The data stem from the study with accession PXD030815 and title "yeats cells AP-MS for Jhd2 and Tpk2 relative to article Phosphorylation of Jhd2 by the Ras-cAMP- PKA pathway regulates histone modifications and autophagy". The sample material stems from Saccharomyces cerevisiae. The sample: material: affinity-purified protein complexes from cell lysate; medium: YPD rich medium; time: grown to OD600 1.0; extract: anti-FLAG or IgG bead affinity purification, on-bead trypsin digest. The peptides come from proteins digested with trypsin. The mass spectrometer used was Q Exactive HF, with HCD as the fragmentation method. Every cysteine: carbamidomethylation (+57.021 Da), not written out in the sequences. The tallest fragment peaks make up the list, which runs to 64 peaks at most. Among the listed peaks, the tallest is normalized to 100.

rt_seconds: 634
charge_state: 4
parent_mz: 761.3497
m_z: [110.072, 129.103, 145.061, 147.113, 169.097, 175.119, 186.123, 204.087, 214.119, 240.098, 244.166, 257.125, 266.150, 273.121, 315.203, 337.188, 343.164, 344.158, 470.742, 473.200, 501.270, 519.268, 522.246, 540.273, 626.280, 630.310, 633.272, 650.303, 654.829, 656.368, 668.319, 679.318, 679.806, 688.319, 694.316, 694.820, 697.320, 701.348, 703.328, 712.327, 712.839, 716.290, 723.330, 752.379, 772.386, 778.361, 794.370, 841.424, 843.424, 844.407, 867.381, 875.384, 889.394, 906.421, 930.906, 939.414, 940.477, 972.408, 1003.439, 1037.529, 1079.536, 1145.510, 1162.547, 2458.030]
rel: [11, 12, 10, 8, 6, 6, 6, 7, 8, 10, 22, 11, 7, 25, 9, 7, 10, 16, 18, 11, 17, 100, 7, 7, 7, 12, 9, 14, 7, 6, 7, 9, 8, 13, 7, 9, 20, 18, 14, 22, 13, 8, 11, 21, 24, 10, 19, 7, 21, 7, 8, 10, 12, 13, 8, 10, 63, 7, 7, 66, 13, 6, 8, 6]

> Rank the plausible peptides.
SGQAEDQQQQQQHQQQQPPAAAEGEAPK
Probability correct: 99%
Other possibilities: none found

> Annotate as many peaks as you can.
110.072 Imm-H, 129.103 y1-H2O, 145.061 b2, 147.113 y1, 169.097 internal PA, 214.119 internal AAA, 244.166 y2, 257.125 internal QQ, 266.150 internal PPA, 273.121 b3, 315.203 y3, 337.188 internal PPAA, 343.164 internal AAAE, 344.158 b4, 470.742 y10^2+, 473.200 b5, 501.270 y5, 519.268 y11^2+, 522.246 internal QQQH, 630.310 y6, 701.348 y7, 716.290 b7, 772.386 y8, 843.424 y9, 875.384 b15^2+, 930.906 b16-NH3^2+, 939.414 b16^2+, 940.477 y10, 972.408 b9, 1003.439 b17^2+, 1037.529 y11

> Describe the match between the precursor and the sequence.
Against the calculated m/z of 761.3529, the error is -4.1 ppm.

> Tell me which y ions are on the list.
y1, y2, y3, y5, y6, y7, y8, y9, y10 and y11.

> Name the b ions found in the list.
b2, b3, b4, b5, b7, b9, b15, b16 and b17.